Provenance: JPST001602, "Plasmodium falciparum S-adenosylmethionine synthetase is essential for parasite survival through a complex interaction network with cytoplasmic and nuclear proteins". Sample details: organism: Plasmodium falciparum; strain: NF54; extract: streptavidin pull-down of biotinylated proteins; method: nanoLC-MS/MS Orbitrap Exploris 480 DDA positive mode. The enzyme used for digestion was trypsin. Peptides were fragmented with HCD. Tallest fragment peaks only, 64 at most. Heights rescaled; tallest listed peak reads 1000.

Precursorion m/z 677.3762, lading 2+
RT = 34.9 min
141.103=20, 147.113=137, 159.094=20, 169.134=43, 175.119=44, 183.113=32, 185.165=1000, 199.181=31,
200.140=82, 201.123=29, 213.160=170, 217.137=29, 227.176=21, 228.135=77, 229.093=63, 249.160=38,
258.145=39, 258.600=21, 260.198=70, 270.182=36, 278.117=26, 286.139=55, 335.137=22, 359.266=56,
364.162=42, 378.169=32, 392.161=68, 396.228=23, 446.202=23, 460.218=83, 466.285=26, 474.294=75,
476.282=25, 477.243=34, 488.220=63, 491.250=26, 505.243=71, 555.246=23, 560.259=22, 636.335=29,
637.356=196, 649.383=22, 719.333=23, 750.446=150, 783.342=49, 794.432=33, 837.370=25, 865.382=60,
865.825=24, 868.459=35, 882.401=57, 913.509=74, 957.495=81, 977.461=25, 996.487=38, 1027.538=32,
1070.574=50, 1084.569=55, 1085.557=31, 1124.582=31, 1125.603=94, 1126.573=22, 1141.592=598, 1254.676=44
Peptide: VIGGNYIYDVIK [confident, 99%]
Modifications: none
Chemical formula: C64H100N14O18
Precursor error: +2.8 ppm
Intensity explained: 62%
Bonds covered: 10 of 11
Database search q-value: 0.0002
Fragment ions: 147.113 (y1) | 185.165 (a2) | 213.160 (b2) | 228.135 (int IGG) | 229.093 (int GGN) | 260.198 (y2) | 270.182 (b3) | 335.137 (int GNY) | 359.266 (y3) | 378.169 (int YDV) | 474.294 (y4) | 491.250 (int IYDV) | 555.246 (int YIYD) | 637.356 (y5) | 750.446 (y6) | 913.509 (y7) | 1084.569 (y9) | 1141.592 (y10) | 1254.676 (y11)
Looks chimeric with: DGIIYEYELIK [z=2] - 286.139 (b3) | 794.432 (y6) | 957.495 (y7) | 1070.574 (y8)